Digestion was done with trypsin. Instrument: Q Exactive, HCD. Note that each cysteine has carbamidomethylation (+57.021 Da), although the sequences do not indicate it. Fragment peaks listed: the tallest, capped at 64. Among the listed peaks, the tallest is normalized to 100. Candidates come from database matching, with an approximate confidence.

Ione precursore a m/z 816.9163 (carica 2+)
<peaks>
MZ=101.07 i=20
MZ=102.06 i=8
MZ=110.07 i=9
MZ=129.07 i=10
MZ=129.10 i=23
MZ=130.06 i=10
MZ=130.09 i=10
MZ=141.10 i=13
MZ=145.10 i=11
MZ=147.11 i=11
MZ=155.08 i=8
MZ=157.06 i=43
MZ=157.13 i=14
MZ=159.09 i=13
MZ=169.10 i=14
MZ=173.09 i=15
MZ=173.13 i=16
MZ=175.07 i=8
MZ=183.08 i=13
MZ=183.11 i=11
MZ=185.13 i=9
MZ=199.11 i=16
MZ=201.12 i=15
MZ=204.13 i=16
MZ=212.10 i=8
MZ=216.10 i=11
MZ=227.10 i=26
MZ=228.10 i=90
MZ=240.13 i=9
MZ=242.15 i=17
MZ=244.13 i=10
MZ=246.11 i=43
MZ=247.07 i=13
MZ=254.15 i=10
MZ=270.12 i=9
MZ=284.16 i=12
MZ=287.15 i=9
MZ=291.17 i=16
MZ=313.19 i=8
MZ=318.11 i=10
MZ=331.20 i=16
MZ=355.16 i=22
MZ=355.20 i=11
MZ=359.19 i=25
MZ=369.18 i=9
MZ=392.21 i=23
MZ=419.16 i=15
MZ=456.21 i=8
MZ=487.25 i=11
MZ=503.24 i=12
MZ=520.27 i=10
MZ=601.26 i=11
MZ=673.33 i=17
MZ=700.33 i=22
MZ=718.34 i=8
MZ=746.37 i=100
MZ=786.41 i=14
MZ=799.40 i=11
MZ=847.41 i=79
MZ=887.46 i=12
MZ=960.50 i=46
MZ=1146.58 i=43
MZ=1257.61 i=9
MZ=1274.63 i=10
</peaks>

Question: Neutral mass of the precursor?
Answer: 1631.818 Da; that is (m/z − 1.00728) times 2.

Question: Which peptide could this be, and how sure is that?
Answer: SSALQWLTPEQTSGK
P(correct): 99%

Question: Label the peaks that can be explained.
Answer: 101.07 Q immonium, 102.06 E immonium, 129.10 y1-H2O, 130.09 y1-NH3, 147.11 y1, 157.06 b2-H2O, 157.13 AL-CO internal, 159.09 W immonium, 175.07 b2, 185.13 AL internal, 199.11 TP internal, 204.13 y2, 227.10 PE internal, 228.10 b3-H2O, 242.15 LQ internal, 246.11 b3, 291.17 y3, 313.19 ALQ internal, 331.20 a4, 355.16 PEQ internal, 359.19 b4, 392.21 y4, 456.21 TPEQ internal, 487.25 b5, 503.24 y5-NH3, 520.27 y5, 673.33 b6, 746.37 y7, 786.41 b7, 847.41 y8, 887.46 b8, 960.50 y9, 1146.58 y10, 1257.61 y11-NH3, 1274.63 y11

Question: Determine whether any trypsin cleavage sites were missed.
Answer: Zero.

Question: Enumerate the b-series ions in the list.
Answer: b2, b3, b4, b5, b6, b7 and b8.